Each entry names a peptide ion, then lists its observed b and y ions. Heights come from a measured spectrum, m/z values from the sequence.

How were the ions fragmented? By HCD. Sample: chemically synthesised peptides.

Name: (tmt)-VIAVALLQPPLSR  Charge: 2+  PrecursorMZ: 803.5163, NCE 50
m/z 175.119, relInt 34, ion y1+; m/z 262.151, relInt 8, ion y2+; m/z 329.239, relInt 100, ion b1+; m/z 375.235, relInt 2, ion y3+; m/z 442.323, relInt 56, ion b2+
m/z 472.288, relInt 7, ion y4+; m/z 513.360, relInt 73, ion b3+; m/z 569.341, relInt 24, ion y5+; m/z 612.428, relInt 51, ion b4+; m/z 683.465, relInt 53, ion b5+
m/z 697.399, relInt 1, ion y6+; m/z 796.549, relInt 11, ion b6+; m/z 810.483, relInt 2, ion y7+; m/z 909.633, relInt 1, ion b7+; m/z 923.567, relInt 2, ion y8+
m/z 994.604, relInt 2, ion y9+; m/z 1164.710, relInt 2, ion y11+

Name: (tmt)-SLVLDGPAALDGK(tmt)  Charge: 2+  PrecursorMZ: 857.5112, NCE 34
m/z 317.202, relInt 22, ion b1+; m/z 376.276, relInt 8, ion y1+; m/z 430.286, relInt 42, ion b2+; m/z 433.297, relInt 100, ion y2+; m/z 529.355, relInt 56, ion b3+
m/z 548.324, relInt 15, ion y3+; m/z 642.439, relInt 26, ion b4+; m/z 661.408, relInt 11, ion y4+; m/z 732.445, relInt 9, ion y5+; m/z 757.466, relInt 91, ion b5+
m/z 803.482, relInt 3, ion y6+; m/z 814.487, relInt 14, ion b6+; m/z 900.535, relInt 13, ion y7+; m/z 911.540, relInt 1, ion b7+; m/z 957.557, relInt 65, ion y8+
m/z 982.577, relInt 5, ion b8+; m/z 1053.614, relInt 6, ion b9+; m/z 1072.584, relInt 16, ion y9+; m/z 1166.698, relInt 3, ion b10+; m/z 1185.668, relInt 16, ion y10+
m/z 1281.725, relInt 15, ion b11+; m/z 1284.736, relInt 5, ion y11+; m/z 1397.820, relInt 3, ion y12+

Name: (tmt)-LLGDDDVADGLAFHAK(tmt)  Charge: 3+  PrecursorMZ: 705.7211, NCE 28
m/z 292.690, relInt 93, ion y3++; m/z 343.254, relInt 14, ion b1+; m/z 366.224, relInt 57, ion y4++; m/z 376.276, relInt 43, ion y1+; m/z 401.742, relInt 43, ion y5++
m/z 447.313, relInt 100, ion y2+; m/z 456.338, relInt 7, ion b2+; m/z 458.284, relInt 7, ion y6++; m/z 486.795, relInt 93, ion y7++; m/z 544.309, relInt 14, ion y8++
m/z 579.827, relInt 7, ion y9++; m/z 584.372, relInt 86, ion y3+; m/z 628.387, relInt 7, ion b4+; m/z 629.361, relInt 21, ion y10++; m/z 686.875, relInt 7, ion y11++
m/z 731.440, relInt 43, ion y4+; m/z 743.414, relInt 7, ion b5+; m/z 744.388, relInt 7, ion y12++; m/z 802.477, relInt 29, ion y5+; m/z 834.925, relInt 21, ion b14++
m/z 858.441, relInt 29, ion b6+; m/z 870.444, relInt 14, ion b15++; m/z 957.509, relInt 14, ion b7+; m/z 1143.573, relInt 29, ion b9+; m/z 1200.595, relInt 29, ion b10+
m/z 1313.679, relInt 7, ion b11+; m/z 1384.716, relInt 14, ion b12+; m/z 1531.784, relInt 7, ion b13+

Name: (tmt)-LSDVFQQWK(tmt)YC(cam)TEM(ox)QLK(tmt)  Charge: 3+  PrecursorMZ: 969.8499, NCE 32
m/z 343.254, relInt 38, ion b1+; m/z 376.276, relInt 52, ion y1+; m/z 430.286, relInt 19, ion b2+; m/z 489.360, relInt 24, ion y2+; m/z 545.313, relInt 100, ion b3+
m/z 617.418, relInt 14, ion y3+; m/z 644.382, relInt 38, ion b4+; m/z 764.454, relInt 5, ion y4+; m/z 791.450, relInt 29, ion b5+; m/z 795.956, relInt 57, ion b9++
m/z 837.952, relInt 5, ion y9++; m/z 877.488, relInt 33, ion b10++; m/z 919.509, relInt 33, ion b6+; m/z 930.991, relInt 5, ion y10++; m/z 957.503, relInt 14, ion b11++
m/z 994.544, relInt 10, ion y6+; m/z 1008.027, relInt 10, ion b12++; m/z 1047.567, relInt 33, ion b7+; m/z 1059.050, relInt 14, ion y12++; m/z 1072.548, relInt 29, ion b13++
m/z 1154.575, relInt 10, ion y7+; m/z 1182.118, relInt 10, ion y14++; m/z 1233.646, relInt 14, ion b8+; m/z 1266.637, relInt 10, ion b16++; m/z 1283.148, relInt 5, ion y16++
m/z 1317.638, relInt 10, ion y8+

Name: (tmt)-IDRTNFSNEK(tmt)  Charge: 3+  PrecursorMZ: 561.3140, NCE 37
m/z 307.695, relInt 22, ion b3++; m/z 343.254, relInt 20, ion b1+; m/z 376.276, relInt 88, ion y1+; m/z 415.240, relInt 16, ion b5++; m/z 458.281, relInt 46, ion b2+
m/z 488.774, relInt 6, ion b6++; m/z 505.318, relInt 54, ion y2+; m/z 532.290, relInt 14, ion b7++; m/z 589.312, relInt 24, ion b8++; m/z 612.830, relInt 60, ion y8++
m/z 614.382, relInt 6, ion b3+; m/z 619.361, relInt 76, ion y3+; m/z 653.833, relInt 36, ion b9++; m/z 670.344, relInt 14, ion y9++; m/z 706.393, relInt 100, ion y4+
m/z 853.462, relInt 24, ion y5+; m/z 967.505, relInt 16, ion y6+; m/z 1068.552, relInt 14, ion y7+; m/z 1177.616, relInt 6, ion b8+

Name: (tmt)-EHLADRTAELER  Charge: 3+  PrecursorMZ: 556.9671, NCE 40
m/z 175.119, relInt 100, ion y1+; m/z 248.639, relInt 19, ion b2++; m/z 304.162, relInt 5, ion y2+; m/z 305.182, relInt 11, ion b3++; m/z 340.700, relInt 5, ion b4++
m/z 359.213, relInt 39, ion b1+; m/z 398.214, relInt 8, ion b5++; m/z 417.246, relInt 26, ion y3+; m/z 437.741, relInt 41, ion y7++; m/z 476.264, relInt 11, ion b6++
m/z 496.272, relInt 89, ion b2+; m/z 526.788, relInt 3, ion b7++; m/z 530.773, relInt 6, ion y9++; m/z 546.288, relInt 13, ion y4+; m/z 562.307, relInt 8, ion b8++
m/z 587.315, relInt 8, ion y10++; m/z 609.356, relInt 16, ion b3+; m/z 617.325, relInt 25, ion y5+; m/z 626.828, relInt 59, ion b9++; m/z 655.844, relInt 26, ion y11++
m/z 680.393, relInt 8, ion b4+; m/z 683.370, relInt 14, ion b10++; m/z 718.373, relInt 36, ion y6+; m/z 747.891, relInt 21, ion b11++; m/z 795.420, relInt 23, ion b5+
m/z 874.474, relInt 3, ion y7+; m/z 1252.648, relInt 2, ion b9+; m/z 1310.681, relInt 3, ion y11+

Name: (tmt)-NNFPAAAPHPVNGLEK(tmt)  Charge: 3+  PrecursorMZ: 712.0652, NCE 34
m/z 344.213, relInt 8, ion b1+; m/z 376.276, relInt 34, ion y1+; m/z 458.256, relInt 31, ion b2+; m/z 493.298, relInt 36, ion y7++; m/z 505.318, relInt 32, ion y2+
m/z 575.304, relInt 46, ion b9++; m/z 605.324, relInt 51, ion b3+; m/z 610.353, relInt 19, ion y9++; m/z 618.402, relInt 9, ion y3+; m/z 623.830, relInt 5, ion b10++
m/z 645.872, relInt 4, ion y10++; m/z 673.364, relInt 10, ion b11++; m/z 675.424, relInt 32, ion y4+; m/z 681.391, relInt 1, ion y11++; m/z 702.377, relInt 2, ion b4+
m/z 716.909, relInt 2, ion y12++; m/z 730.386, relInt 6, ion b12++; m/z 758.897, relInt 3, ion b13++; m/z 765.435, relInt 5, ion y13++; m/z 773.414, relInt 27, ion b5+
m/z 789.467, relInt 55, ion y5+; m/z 815.439, relInt 2, ion b14++; m/z 844.451, relInt 47, ion b6+; m/z 879.960, relInt 2, ion b15++; m/z 888.535, relInt 19, ion y6+
m/z 915.489, relInt 100, ion b7+; m/z 985.588, relInt 100, ion y7+; m/z 1012.541, relInt 2, ion b8+; m/z 1122.647, relInt 8, ion y8+; m/z 1149.600, relInt 14, ion b9+
m/z 1219.700, relInt 6, ion y9+

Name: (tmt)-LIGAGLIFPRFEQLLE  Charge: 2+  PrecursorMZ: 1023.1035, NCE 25
m/z 343.254, relInt 39, ion b1+; m/z 456.338, relInt 49, ion b2+; m/z 513.360, relInt 12, ion b3+; m/z 584.397, relInt 27, ion b4+; m/z 641.418, relInt 11, ion b5+
m/z 754.502, relInt 24, ion b6+; m/z 772.464, relInt 20, ion b12++; m/z 836.493, relInt 17, ion b13++; m/z 867.586, relInt 25, ion b7+; m/z 893.035, relInt 47, ion b14++
m/z 949.577, relInt 100, ion b15++; m/z 1014.655, relInt 47, ion b8+; m/z 1031.552, relInt 23, ion y8+; m/z 1178.620, relInt 25, ion y9+; m/z 1291.704, relInt 12, ion y10+
m/z 1461.810, relInt 15, ion y12+; m/z 1589.869, relInt 8, ion y14+

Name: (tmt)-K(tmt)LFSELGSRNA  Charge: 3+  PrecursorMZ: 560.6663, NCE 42
m/z 204.098, relInt 7, ion y2+; m/z 294.218, relInt 51, ion b1++; m/z 350.760, relInt 30, ion b2++; m/z 360.199, relInt 4, ion y3+; m/z 424.294, relInt 30, ion b3++
m/z 447.231, relInt 3, ion y4+; m/z 467.810, relInt 25, ion b4++; m/z 504.252, relInt 20, ion y5+; m/z 532.331, relInt 100, ion b5++; m/z 587.428, relInt 11, ion b1+
m/z 588.873, relInt 21, ion b6++; m/z 660.900, relInt 15, ion b8++; m/z 700.512, relInt 4, ion b2+; m/z 746.379, relInt 10, ion y7+; m/z 833.411, relInt 25, ion y8+
m/z 934.613, relInt 3, ion b4+; m/z 980.480, relInt 14, ion y9+; m/z 1063.655, relInt 5, ion b5+; m/z 1093.564, relInt 17, ion y10+

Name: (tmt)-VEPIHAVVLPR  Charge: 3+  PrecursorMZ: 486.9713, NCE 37
m/z 175.119, relInt 13, ion y1+; m/z 272.172, relInt 15, ion y2+; m/z 329.239, relInt 18, ion b1+; m/z 385.256, relInt 9, ion y3+; m/z 396.248, relInt 18, ion y7++
m/z 403.242, relInt 38, ion b5++; m/z 438.761, relInt 18, ion b6++; m/z 458.281, relInt 65, ion b2+; m/z 484.324, relInt 32, ion y4+; m/z 488.295, relInt 5, ion b7++
m/z 501.316, relInt 2, ion y9++; m/z 537.829, relInt 1, ion b8++; m/z 555.334, relInt 41, ion b3+; m/z 583.393, relInt 56, ion y5+; m/z 654.430, relInt 85, ion y6+
m/z 668.418, relInt 100, ion b4+; m/z 791.489, relInt 19, ion y7+; m/z 805.477, relInt 1, ion b5+; m/z 904.573, relInt 1, ion y8+; m/z 1001.625, relInt 2, ion y9+

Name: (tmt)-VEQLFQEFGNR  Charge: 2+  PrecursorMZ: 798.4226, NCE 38
m/z 175.119, relInt 81, ion y1+; m/z 289.162, relInt 11, ion y2+; m/z 329.239, relInt 100, ion b1+; m/z 346.183, relInt 25, ion y3+; m/z 458.281, relInt 89, ion b2+
m/z 493.252, relInt 97, ion y4+; m/z 586.340, relInt 99, ion b3+; m/z 622.294, relInt 15, ion y5+; m/z 699.424, relInt 92, ion b4+; m/z 750.353, relInt 16, ion y6+
m/z 846.492, relInt 46, ion b5+; m/z 897.421, relInt 29, ion y7+; m/z 974.551, relInt 29, ion b6+; m/z 1010.505, relInt 20, ion y8+; m/z 1103.593, relInt 28, ion b7+
m/z 1138.564, relInt 30, ion y9+; m/z 1267.607, relInt 47, ion y10+; m/z 1307.683, relInt 3, ion b9+; m/z 1421.726, relInt 16, ion b10+

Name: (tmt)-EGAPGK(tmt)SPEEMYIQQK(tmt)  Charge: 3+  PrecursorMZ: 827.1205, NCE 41
m/z 359.213, relInt 53, ion b1+; m/z 376.276, relInt 89, ion y1+; m/z 416.234, relInt 77, ion b2+; m/z 487.271, relInt 100, ion b3+; m/z 499.805, relInt 28, ion b6++
m/z 504.334, relInt 55, ion y2+; m/z 543.321, relInt 33, ion b7++; m/z 584.324, relInt 6, ion b4+; m/z 591.848, relInt 2, ion b8++; m/z 632.393, relInt 63, ion y3+
m/z 641.346, relInt 12, ion b5+; m/z 656.369, relInt 46, ion b9++; m/z 697.863, relInt 2, ion y9++; m/z 720.890, relInt 91, ion b10++; m/z 745.477, relInt 33, ion y4+
m/z 786.411, relInt 46, ion b11++; m/z 867.942, relInt 26, ion b12++; m/z 908.540, relInt 25, ion y5+; m/z 924.484, relInt 8, ion b13++; m/z 988.514, relInt 8, ion b14++
m/z 997.045, relInt 13, ion y13++; m/z 998.604, relInt 12, ion b6+; m/z 1039.581, relInt 15, ion y6+; m/z 1168.623, relInt 8, ion y7+; m/z 1297.666, relInt 3, ion y8+
m/z 1311.731, relInt 3, ion b9+; m/z 1394.719, relInt 18, ion y9+; m/z 1440.773, relInt 4, ion b10+; m/z 1481.751, relInt 7, ion y10+

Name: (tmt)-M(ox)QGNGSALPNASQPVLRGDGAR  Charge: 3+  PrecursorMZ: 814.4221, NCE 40
m/z 175.119, relInt 39, ion y1+; m/z 238.117, relInt 1, ion y5++; m/z 246.156, relInt 2, ion y2+; m/z 303.178, relInt 100, ion y3+; m/z 316.167, relInt 2, ion y6++
m/z 372.709, relInt 2, ion y7++; m/z 377.206, relInt 5, ion b1+; m/z 418.204, relInt 2, ion y4+; m/z 470.770, relInt 10, ion y9++; m/z 475.226, relInt 15, ion y5+
m/z 505.264, relInt 3, ion b2+; m/z 534.799, relInt 3, ion y10++; m/z 562.286, relInt 1, ion b3+; m/z 578.315, relInt 4, ion y11++; m/z 613.834, relInt 3, ion y12++
m/z 631.327, relInt 1, ion y6+; m/z 676.329, relInt 3, ion b4+; m/z 719.381, relInt 24, ion y14++; m/z 733.350, relInt 2, ion b5+; m/z 775.924, relInt 6, ion y15++
m/z 811.442, relInt 7, ion y16++; m/z 820.382, relInt 6, ion b6+; m/z 854.958, relInt 3, ion y17++; m/z 883.469, relInt 5, ion y18++; m/z 891.419, relInt 15, ion b7+
m/z 940.490, relInt 50, ion y19++; m/z 969.001, relInt 10, ion y20++; m/z 1004.503, relInt 9, ion b8+; m/z 1033.030, relInt 7, ion y21++; m/z 1101.556, relInt 4, ion b9+
m/z 1155.623, relInt 3, ion y11+; m/z 1226.660, relInt 1, ion y12+; m/z 1437.756, relInt 6, ion y14+